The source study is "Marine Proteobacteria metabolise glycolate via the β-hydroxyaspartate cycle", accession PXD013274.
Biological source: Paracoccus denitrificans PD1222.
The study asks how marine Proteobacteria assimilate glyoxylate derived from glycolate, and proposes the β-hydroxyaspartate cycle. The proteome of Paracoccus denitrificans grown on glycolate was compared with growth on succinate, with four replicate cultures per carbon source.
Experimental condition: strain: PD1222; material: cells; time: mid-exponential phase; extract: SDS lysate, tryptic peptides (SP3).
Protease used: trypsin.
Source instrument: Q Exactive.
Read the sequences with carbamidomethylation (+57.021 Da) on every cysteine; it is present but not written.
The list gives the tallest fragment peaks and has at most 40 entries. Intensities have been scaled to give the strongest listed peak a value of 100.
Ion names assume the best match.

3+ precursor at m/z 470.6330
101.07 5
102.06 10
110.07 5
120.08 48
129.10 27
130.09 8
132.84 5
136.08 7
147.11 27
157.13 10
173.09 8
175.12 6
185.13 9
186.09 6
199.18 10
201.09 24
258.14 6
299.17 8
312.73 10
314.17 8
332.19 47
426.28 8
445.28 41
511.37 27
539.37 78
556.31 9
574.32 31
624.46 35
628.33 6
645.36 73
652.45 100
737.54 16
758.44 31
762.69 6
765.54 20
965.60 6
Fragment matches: 147.11 (y1 +K), 332.19 (y3 +GQ), 445.28 (y4 +I), 574.32 (y5 +E), 645.36 (y6 +A), 758.44 (y7 +L), 426.28 (b4), 539.37 (b5 +L), 652.45 (b6 +L), 765.54 (b7 +L), 129.10 (y1-H2O), 130.09 (y1-NH3), 258.14 (y2-NH3), 556.31 (y5-H2O), 628.33 (y6-NH3), 314.17 (y6-H2O++), 511.37 (a5), 624.46 (a6), 737.54 (a7), 157.13 (int LA-CO), 173.09 (int AE-CO), 185.13 (int LA), 186.09 (int GQ), 201.09 (int AE), 299.17 (int IGQ), 101.07 (Imm-Q), 102.06 (Imm-E)
Likeliest peptide: VRLGLLLAEIGQK
Confidence: 99%
Modified residues: none; Formula: C64H116N18O17; Mass error: +0.4 ppm; Explained intensity: 87%; Bond coverage: 8 of 12; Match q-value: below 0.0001; Source protein: Trigger factor (tig, A1B0F4); Location: 351-363; Species: Paracoccus denitrificans; Observed mass: 1408.877 Da